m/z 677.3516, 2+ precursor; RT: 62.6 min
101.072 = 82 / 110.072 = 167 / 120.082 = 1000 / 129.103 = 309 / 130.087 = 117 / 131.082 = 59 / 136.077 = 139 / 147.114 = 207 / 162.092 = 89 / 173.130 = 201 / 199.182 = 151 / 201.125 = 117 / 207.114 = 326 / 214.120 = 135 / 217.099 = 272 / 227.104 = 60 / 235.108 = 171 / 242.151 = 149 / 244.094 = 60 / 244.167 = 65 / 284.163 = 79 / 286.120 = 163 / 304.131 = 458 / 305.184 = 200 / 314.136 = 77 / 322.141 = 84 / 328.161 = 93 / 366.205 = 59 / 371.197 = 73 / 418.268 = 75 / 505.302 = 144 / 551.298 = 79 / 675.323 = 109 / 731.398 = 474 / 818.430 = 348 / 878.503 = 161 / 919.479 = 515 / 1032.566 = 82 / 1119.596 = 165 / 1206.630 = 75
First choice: FSSLTSPESIGTK
Confidence: near certain
Modifications: none
Molecular formula: C59H96N14O22
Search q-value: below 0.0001
Source protein: Glutathione peroxidase (GPX31, Q59WW7)
Species: Candida albicans
Precursor neutral mass: 1352.689 Da
Peak assignments: imm(F) 120.082 | y(1)-H2O 129.103 | y(1)-NH3 130.087 | y(1) 147.114 | SL-CO internal 173.130 | SL internal 201.125 | a(2) 207.114 | b(2)-H2O 217.099 | PE internal 227.104 | b(2) 235.108 | b(3)-H2O 304.131 | y(3) 305.184 | SPE internal 314.136 | b(3) 322.141 | y(7)(2+) 366.205 | y(4) 418.268 | y(5) 505.302 | y(11)-H2O(2+) 551.298 | y(7) 731.398 | y(8) 818.430 | y(9) 919.479 | y(10) 1032.566 | y(11) 1119.596 | y(12) 1206.630

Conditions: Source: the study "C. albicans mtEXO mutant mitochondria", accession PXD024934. Sample: Candida albicans. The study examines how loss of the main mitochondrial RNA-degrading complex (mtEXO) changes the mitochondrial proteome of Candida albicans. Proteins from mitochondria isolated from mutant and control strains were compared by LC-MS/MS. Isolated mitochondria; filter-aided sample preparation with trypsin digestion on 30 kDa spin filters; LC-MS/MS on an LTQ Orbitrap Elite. Recorded for this sample: material: isolated mitochondria; extract: FASP trypsin digest. The enzyme used for digestion was trypsin. The measurements used LTQ Orbitrap Elite as the mass spectrometer and HCD for fragmentation.